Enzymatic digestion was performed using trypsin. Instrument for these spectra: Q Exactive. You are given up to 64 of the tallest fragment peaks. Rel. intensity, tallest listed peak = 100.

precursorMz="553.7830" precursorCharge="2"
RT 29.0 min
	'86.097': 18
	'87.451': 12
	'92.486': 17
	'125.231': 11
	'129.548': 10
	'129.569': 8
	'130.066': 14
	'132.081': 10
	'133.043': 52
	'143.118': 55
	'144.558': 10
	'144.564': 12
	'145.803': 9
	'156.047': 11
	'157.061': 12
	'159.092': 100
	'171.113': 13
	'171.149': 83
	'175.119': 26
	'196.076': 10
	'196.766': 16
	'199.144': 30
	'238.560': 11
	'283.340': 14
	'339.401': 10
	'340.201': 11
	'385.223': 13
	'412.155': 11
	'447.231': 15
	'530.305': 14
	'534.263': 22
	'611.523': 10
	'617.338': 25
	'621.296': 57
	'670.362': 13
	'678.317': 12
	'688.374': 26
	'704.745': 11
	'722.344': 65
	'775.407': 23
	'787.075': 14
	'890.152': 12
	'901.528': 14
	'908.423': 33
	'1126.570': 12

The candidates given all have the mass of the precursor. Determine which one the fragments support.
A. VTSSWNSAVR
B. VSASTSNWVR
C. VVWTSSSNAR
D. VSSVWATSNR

C, which is VVWTSSSNAR. Matched ions (b and y): 1 for A, 1 for B, 8 for C and 1 for D.

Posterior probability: 0.99
What each peak is:
y1: 175.119
y4: 447.231
y5: 534.263
y6: 621.296
y7: 722.344
y8: 908.423
b2: 199.144
b3: 385.223
a2: 171.149
immonium W: 159.092